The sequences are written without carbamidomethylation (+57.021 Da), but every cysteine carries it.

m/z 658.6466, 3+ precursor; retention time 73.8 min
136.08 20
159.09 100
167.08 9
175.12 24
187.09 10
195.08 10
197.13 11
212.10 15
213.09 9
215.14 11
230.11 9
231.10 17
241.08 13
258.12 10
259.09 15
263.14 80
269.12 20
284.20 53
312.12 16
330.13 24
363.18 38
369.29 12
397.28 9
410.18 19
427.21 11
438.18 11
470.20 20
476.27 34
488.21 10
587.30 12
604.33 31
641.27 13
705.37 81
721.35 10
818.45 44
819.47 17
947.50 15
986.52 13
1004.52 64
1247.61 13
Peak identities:
ion	m/z
y1	175.12
y3	363.18
y4	476.27
y5	604.33
y6	705.37
y7	818.45
y8	947.50
y9	1004.52
y11	1247.61
b2	259.09
b3	330.13
y5-NH3	587.30
y9-H2O	986.52
y13-NH3++	721.35
b2-H2O	241.08
b3-H2O	312.12
a2	231.10
internal LT-H2O	197.13
internal PN	212.10
internal LT	215.14
internal TQ	230.11
internal AW	258.12
internal PNG	269.12
internal PNGWGE	641.27
immonium W	159.09
Best hit: EEAWPNGWGELTQLGMR [99%]
Mods: none
Formula: C87H128N24O27S
Calculated mass: 1972.9101 Da
Share of listed intensity explained: 69%
Cleavages seen: 11 of 16

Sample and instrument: Digested with trypsin. Ion dissociation was performed by HCD.